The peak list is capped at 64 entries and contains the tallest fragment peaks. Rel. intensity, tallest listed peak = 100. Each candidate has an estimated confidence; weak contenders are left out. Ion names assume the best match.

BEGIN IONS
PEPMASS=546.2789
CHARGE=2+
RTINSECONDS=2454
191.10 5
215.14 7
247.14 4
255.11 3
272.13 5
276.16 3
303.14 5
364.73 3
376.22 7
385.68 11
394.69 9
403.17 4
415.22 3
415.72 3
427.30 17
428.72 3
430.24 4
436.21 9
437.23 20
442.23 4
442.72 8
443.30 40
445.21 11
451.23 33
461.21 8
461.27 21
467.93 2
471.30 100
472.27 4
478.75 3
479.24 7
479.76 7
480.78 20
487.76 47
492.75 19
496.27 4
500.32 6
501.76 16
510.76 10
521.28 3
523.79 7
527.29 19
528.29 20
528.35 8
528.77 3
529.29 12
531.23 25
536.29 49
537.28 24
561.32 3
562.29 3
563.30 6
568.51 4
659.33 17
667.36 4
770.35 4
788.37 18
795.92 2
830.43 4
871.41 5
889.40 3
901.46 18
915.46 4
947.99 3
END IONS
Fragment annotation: b7^2 = 451.23; b4 = 531.23; parent-H2O^2 = 537.28; b8-H2O^2 = 492.75; b6 = 788.37; b7 = 901.46; b5 = 659.33; b8^2 = 501.76; b6-H2O^2 = 385.68; b6^2 = 394.69; b7-NH3^2 = 442.72; y8-H2O^2 = 479.76; b2 = 272.13; internal KEIT = 472.27; b3 = 403.17; b6-H2O = 770.35; b7-H2O^2 = 442.23; b2-NH3 = 255.11; y5 = 561.32; y4-H2O = 415.22
ID: DRMQKEITA
Estimated confidence: confident
Alternatives: none in contention
Mods: none | Error: -0.8 ppm | Matched intensity: 31% | Cleavages seen: 7 of 8 | Neutral mass: 1090.543 Da | Residues whose order the peaks leave open: D1-R2

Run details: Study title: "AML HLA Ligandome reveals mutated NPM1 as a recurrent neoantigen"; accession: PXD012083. The biological material was derived from Homo sapiens. Experimental condition: material: peripheral blood mononuclear cells; clinical group: acute myeloid leukemia; extract: HLA-bound peptides (immunoprecipitation). Sample preparation did not include digestion with a protease. Fragmentation was done with CID.